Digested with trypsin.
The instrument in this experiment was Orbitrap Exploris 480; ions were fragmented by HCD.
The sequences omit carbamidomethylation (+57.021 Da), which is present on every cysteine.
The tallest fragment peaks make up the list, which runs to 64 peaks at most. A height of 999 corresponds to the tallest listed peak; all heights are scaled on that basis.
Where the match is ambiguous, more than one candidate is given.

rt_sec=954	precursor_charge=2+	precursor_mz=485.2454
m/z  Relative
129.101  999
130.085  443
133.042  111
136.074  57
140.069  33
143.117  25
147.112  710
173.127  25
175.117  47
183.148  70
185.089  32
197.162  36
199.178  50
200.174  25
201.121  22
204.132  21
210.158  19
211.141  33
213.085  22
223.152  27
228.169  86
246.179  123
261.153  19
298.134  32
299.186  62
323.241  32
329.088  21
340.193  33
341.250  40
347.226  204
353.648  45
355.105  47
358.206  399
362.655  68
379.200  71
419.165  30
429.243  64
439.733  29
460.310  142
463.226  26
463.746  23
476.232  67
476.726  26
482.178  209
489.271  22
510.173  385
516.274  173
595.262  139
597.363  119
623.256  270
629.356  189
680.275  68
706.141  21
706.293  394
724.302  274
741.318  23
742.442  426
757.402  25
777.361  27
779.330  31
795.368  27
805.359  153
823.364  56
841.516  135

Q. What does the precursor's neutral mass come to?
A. Take the m/z, subtract 1.00728, multiply what remains by 2, and you get 968.476 Da.

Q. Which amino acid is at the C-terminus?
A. K = lysine.

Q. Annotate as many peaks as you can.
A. 129.101: y1-H2O | 130.085: y1-NH3 | 133.042: imm C(cam) | 147.112: y1 | 173.127: internal-TV-CO | 185.089: a2 | 201.121: internal-TV | 213.085: b2 | 246.179: y2 | 299.186: y5^2 | 347.226: y3 | 353.648: b6-H2O^2 | 355.105: b3-H2O | 362.655: b6^2 | 379.200: y6^2 | 460.310: y4 | 476.232: precursor-H2O^2 | 476.726: precursor-NH3^2 | 482.178: a4 | 510.173: b4 | 595.262: a5 | 597.363: y5 | 623.256: b5 | 706.293: b6-H2O | 724.302: b6 | 757.402: y6 | 805.359: b7-H2O | 823.364: b7

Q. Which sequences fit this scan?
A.
1. [Gln->pyro-Glu]-QTCHITVK 0.99
Probably co-isolated: KVIISAPGGK, charge 2, m/z 485.31; its peaks: 204.132: y2 | 228.169: b2 | 261.153: y3 | 341.250: b3 | 358.206: y4 | 429.243: y5 | 516.274: y6 | 629.356: y7 | 742.442: y8